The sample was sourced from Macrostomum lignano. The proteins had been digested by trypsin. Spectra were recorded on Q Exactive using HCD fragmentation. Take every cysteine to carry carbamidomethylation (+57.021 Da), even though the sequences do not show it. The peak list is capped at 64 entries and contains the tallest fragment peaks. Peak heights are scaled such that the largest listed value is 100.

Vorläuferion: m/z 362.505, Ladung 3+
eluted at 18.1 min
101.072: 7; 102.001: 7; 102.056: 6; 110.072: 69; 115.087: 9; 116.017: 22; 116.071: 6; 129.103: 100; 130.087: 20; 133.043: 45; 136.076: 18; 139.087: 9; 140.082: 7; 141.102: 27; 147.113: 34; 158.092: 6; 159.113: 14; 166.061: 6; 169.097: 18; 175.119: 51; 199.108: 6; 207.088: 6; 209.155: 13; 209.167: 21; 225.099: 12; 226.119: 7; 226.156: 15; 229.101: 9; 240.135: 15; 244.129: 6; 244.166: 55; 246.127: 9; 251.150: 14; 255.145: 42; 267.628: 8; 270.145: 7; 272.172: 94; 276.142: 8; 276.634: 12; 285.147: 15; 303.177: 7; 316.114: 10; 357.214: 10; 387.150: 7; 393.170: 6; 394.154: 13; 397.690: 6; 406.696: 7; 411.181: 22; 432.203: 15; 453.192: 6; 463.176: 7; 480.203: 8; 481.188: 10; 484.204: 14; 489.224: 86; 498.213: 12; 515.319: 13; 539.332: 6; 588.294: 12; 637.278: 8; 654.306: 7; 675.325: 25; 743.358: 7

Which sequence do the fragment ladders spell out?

Charge 3+ and m/z 362.505 put the neutral mass of the precursor at 1084.493 Da.

Here is the y series, read from the C-terminus and starting from water plus a proton (19.018):
y1 175.119: +156.101 = R
y2 272.172: +97.053 = P
y3 432.203: +160.031 = C(+57.02)
y4 489.224: +57.021 = G
y5 588.294: +99.070 = V
y6 675.325: +87.031 = S
Subtract the last y ion from the whole peptide (MH+): 410.18 = a gap of unknown composition

For the b series, read from the N-terminus and start from a proton (1.007):
b(n) 411.181: +410.174 = a gap of unknown composition
b(n) 498.213: +87.032 = S
b(n) 654.306: +156.093 = perhaps R, or G + V (order unknown)
Last b -> MH+ - H2O (whole peptide): 413.18 = a gap of unknown composition

Putting the steps together: [410.174 Da]SVGCPR. This is not a full sequence.

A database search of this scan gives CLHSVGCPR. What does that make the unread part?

410.174: C(+57.02)LH, 410.174 by calculation
Its calculated mass is 1084.491 Da, and the precursor gives 1084.493.

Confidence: very strong, 99%
Matched peaks: 110.07: immonium H; 133.04: a1; 158.09: y1-17; 175.12: y1; 207.09: internal HS-18; 225.10: internal HS; 226.12: internal SVG-18; 244.13: internal SVG; 246.13: a2; 251.15: internal LH; 255.15: y2-17; 272.17: y2; 393.17: b3-18; 397.69: y7-18^2+; 406.70: y7^2+; 411.18: b3; 432.20: y3; 480.20: b4-18; 489.22: y4; 498.21: b4; 588.29: y5; 654.31: b6; 675.33: y6